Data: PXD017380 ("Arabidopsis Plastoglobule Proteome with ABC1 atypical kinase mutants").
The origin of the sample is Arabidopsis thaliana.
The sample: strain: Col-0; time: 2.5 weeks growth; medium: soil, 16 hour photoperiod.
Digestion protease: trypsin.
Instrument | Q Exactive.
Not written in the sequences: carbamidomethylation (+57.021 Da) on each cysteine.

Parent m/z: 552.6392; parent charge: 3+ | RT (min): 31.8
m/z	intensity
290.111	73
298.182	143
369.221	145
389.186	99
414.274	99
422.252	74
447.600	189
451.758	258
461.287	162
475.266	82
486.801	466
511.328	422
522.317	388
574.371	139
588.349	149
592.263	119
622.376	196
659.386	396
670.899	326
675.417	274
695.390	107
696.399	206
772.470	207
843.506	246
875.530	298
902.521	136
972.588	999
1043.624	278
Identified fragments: 461.287 is y4, 486.801 is y9++, 522.317 is y10++, 574.371 is y5, 622.376 is y12++, 670.899 is y13++, 675.417 is y6, 875.530 is y8, 972.588 is y9, 1043.624 is y10
Call: EGEPSIAPSLTLTGRK
ID confidence: near certain, 99%
Modifications: none
Chemical formula: C71H122N20O25
Theoretical neutral mass: 1654.8890 Da
Precursor error: +4.1 ppm
Bonds covered: 8 of 15
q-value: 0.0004
Measured neutral mass: 1654.896 Da
Order not shown by the fragments: E1-E3, S5-I6, S9-L10, T13-K16